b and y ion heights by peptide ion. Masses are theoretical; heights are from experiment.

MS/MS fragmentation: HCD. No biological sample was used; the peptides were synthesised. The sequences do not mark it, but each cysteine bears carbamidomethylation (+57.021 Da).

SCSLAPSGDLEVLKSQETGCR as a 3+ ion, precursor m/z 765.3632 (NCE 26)
{248.070, 15} = b2+
{335.102, 9} = b3+
{448.186, 4} = b4+
{493.219, 2} = y4+
{519.223, 7} = b5+
{710.367, 3} = y12++
{750.320, 2} = y6+
{796.391, 2} = y14++
{837.352, 9} = y7+
{839.907, 4} = y15++
{888.433, 100} = y16++
{923.952, 32} = y17++
{965.447, 5} = y8+
{980.494, 7} = y18++
{1024.010, 18} = y19++
{1078.531, 5} = y9+
{1177.599, 3} = y10+
{1306.642, 1} = y11+

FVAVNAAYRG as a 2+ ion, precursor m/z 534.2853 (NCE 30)
{232.140, 2} = y2+
{247.144, 44} = b2+
{318.181, 31} = b3+
{326.164, 1} = y6++
{375.698, 1} = y7++
{395.204, 5} = y3+
{417.250, 2} = b4+
{466.241, 12} = y4+
{537.278, 13} = y5+
{651.321, 53} = y6+
{750.389, 29} = y7+
{821.426, 100} = y8+
{920.495, 4} = y9+

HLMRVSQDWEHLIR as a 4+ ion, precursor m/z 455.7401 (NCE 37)
{175.119, 66} = y1+
{251.150, 56} = b2+
{269.650, 7} = b4++
{269.677, 46} = y4++
{288.203, 49} = y2+
{319.184, 2} = b5++
{362.700, 5} = b6++
{382.191, 2} = b3+
{401.287, 100} = y3+
{426.729, 7} = b7++
{427.238, 7} = y6++
{484.243, 63} = b8++
{484.751, 29} = y7++
{538.346, 78} = y4+
{561.631, 5} = y13+++
{577.282, 5} = b9++
{641.803, 5} = b10++
{667.389, 29} = y5+
{724.392, 5} = b6+
{853.468, 7} = y6+
{967.478, 29} = b8+
{968.495, 20} = y7+
{1153.557, 7} = b9+

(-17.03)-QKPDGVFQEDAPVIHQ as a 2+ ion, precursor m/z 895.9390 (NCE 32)
{147.076, 12} = y1+
{240.134, 15} = b2+
{284.135, 100} = y2+
{397.219, 21} = y3+
{452.214, 15} = b4+
{496.288, 3} = y4+
{509.235, 5} = b5+
{593.341, 36} = y5+
{608.304, 19} = b6+
{664.378, 26} = y6+
{755.372, 10} = b7+
{776.376, 14} = y14++
{779.405, 13} = y7+
{822.904, 6} = b15++
{883.431, 6} = b8+
{908.447, 13} = y8+
{1012.473, 5} = b9+
{1036.506, 7} = y9+
{1127.500, 13} = b10+
{1183.574, 30} = y10+
{1198.537, 15} = b11+
{1339.664, 8} = y12+
{1394.659, 16} = b13+
{1507.743, 15} = b14+
{1551.744, 4} = y14+

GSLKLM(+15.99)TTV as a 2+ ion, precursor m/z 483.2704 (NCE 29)
{118.086, 90} = y1+
{145.061, 62} = b2+
{219.134, 100} = y2+
{258.145, 21} = b3+
{386.240, 24} = b4+
{499.324, 56} = b5+
{646.359, 97} = b6+
{708.396, 37} = y6+
{747.407, 66} = b7+
{821.480, 29} = y7+
{848.455, 32} = b8+

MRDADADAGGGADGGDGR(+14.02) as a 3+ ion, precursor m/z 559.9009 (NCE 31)
{189.135, 2} = y1+
{246.156, 31} = y2+
{295.630, 4} = y6++
{330.642, 3} = b6++
{331.149, 3} = y7++
{359.659, 1} = y8++
{361.183, 5} = y3+
{388.156, 15} = b7++
{416.681, 4} = y10++
{418.204, 14} = y4+
{423.674, 11} = b8++
{452.185, 11} = b9++
{474.213, 1} = b4+
{475.226, 67} = y5+
{480.696, 10} = b10++
{509.206, 11} = b11++
{509.713, 3} = y12++
{589.240, 17} = b5+
{590.253, 100} = y6+
{660.277, 12} = b6+
{661.290, 23} = y7+
{718.311, 20} = y8+
{775.304, 82} = b7+
{832.354, 27} = y10+
{846.341, 24} = b8+
{903.362, 21} = b9+
{960.384, 14} = b10+
{1017.405, 23} = b11+
{1018.418, 9} = y12+
{1088.443, 2} = b12+

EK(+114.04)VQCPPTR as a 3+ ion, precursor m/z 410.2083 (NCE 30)
{175.119, 9} = y1+
{235.640, 20} = y4++
{276.167, 3} = y2+
{300.161, 2} = b4++
{315.655, 2} = y5++
{372.188, 7} = b2+
{373.219, 44} = y3+
{470.272, 100} = y4+
{599.315, 5} = b4+
{630.303, 15} = y5+
{758.361, 2} = y6+
{759.345, 2} = b5+

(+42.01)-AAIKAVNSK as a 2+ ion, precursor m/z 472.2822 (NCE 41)
{147.113, 31} = y1+
{185.092, 53} = b2+
{234.145, 56} = y2+
{298.176, 25} = b3+
{323.698, 16} = y6++
{348.188, 68} = y3+
{380.240, 6} = y7++
{415.758, 8} = y8++
{426.271, 2} = b4+
{447.256, 37} = y4+
{497.308, 27} = b5+
{518.293, 100} = y5+
{596.377, 10} = b6+
{646.388, 96} = y6+
{759.472, 13} = y7+
{830.509, 7} = y8+

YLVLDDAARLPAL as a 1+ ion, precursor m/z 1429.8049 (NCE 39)
{203.139, 2} = y2+
{277.155, 100} = b2+
{300.192, 38} = y3+
{376.223, 37} = b3+
{413.276, 6} = y4+
{569.377, 9} = y5+
{604.334, 4} = b5+
{640.414, 7} = y6+
{711.451, 76} = y7+
{719.361, 6} = b6+
{790.398, 7} = b7+
{826.478, 49} = y8+
{941.505, 5} = y9+
{1017.536, 35} = b9+
{1130.620, 4} = b10+

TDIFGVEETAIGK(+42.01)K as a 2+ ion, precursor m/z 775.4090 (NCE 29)
{147.113, 7} = y1+
{217.082, 35} = b2+
{317.218, 8} = y2+
{330.166, 51} = b3+
{374.240, 42} = y3+
{477.234, 4} = b4+
{487.324, 18} = y4+
{534.256, 9} = b5+
{558.361, 14} = y5+
{610.830, 10} = y11++
{633.324, 8} = b6+
{659.409, 19} = y6+
{667.372, 2} = y12++
{762.367, 2} = b7+
{788.451, 25} = y7+
{891.409, 2} = b8+
{917.494, 77} = y8+
{1016.562, 24} = y9+
{1063.494, 2} = b10+
{1073.584, 100} = y10+
{1220.652, 56} = y11+
{1333.736, 4} = y12+